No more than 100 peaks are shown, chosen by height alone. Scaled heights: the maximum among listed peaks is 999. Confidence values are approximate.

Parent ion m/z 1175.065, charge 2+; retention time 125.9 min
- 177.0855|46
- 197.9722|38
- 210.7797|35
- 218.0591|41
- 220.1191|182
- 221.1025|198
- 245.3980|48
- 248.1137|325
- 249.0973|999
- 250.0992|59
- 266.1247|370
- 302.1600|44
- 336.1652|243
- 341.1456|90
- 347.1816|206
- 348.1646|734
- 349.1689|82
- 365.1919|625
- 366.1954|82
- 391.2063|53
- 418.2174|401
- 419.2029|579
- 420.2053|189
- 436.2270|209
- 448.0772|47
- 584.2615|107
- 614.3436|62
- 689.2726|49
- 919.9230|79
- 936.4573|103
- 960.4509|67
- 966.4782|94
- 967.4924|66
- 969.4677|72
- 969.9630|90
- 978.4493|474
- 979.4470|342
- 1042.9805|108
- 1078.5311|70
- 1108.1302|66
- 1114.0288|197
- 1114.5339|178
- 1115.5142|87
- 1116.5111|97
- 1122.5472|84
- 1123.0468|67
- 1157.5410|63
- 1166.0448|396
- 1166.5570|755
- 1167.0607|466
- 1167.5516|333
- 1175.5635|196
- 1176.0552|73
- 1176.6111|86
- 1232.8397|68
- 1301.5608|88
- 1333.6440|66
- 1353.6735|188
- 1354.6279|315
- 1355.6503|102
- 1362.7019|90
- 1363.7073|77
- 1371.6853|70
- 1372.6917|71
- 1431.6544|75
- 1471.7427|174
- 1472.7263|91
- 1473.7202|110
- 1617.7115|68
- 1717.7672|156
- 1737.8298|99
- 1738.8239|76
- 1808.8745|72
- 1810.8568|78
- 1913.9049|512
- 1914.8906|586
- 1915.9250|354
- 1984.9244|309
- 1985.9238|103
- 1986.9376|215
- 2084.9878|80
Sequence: QHVAPVTSVEWHPQDSGVFAAS
Chance of being right: 0.90
Elemental formula: C105H153N29O33 | Calculated monoisotopic mass: 2348.1186 Da | Share of listed intensity explained: 72% | Bonds covered: 9 of 21 | Precursor neutral mass: 2348.115 Da | Stretches of unproven order: Q1-H2, P5-V6, T7-E10, P13-A20
Assignments: 177.0855 is y2, 248.1137 is b2-H2O, 249.0973 is b2-NH3, 250.0992 is b2-NH3 13C, 266.1247 is b2, 341.1456 is int PQD, 347.1816 is b3-H2O, 348.1646 is b3-NH3, 349.1689 is b3-NH3 13C, 365.1919 is b3, 366.1954 is b3 13C, 418.2174 is b4-H2O, 419.2029 is b4-NH3, 420.2053 is b4-NH3 13C, 436.2270 is b4, 584.2615 is int PQDSGV, 614.3436 is b6-H2O, 919.9230 is b17-NH3^2+, 960.4509 is y10-H2O, 969.4677 is b18-NH3^2+, 969.9630 is b18-NH3^2+ 13C, 978.4493 is y10, 979.4470 is y10 13C, 1042.9805 is b19-NH3^2+, 1078.5311 is b20-NH3^2+, 1114.0288 is b21-NH3^2+, 1114.5339 is b21-NH3^2+ 13C, 1115.5142 is y11, 1116.5111 is y11 13C, 1122.5472 is b21^2+, 1123.0468 is b21^2+ 13C, 1166.0448 is prec-H2O^2+, 1166.5570 is prec-NH3^2+, 1167.0607 is prec-NH3^2+ 13C, 1301.5608 is y12, 1353.6735 is b12-H2O, 1354.6279 is b12-NH3, 1371.6853 is b12, 1372.6917 is b12 13C, 1717.7672 is y16, 1913.9049 is y18, 1984.9244 is y19, 1985.9238 is y19 13C, 1986.9376 is y19 13C2, 2084.9878 is b19-NH3

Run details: The sample was obtained from Homo sapiens. The sample: strain: K562; treatment: none (nuclear proteome); extract: nuclear extract, FASP digest; method: label-free, SAX fractionation; fraction: SAX pH 6. Precursors were fragmented using HCD.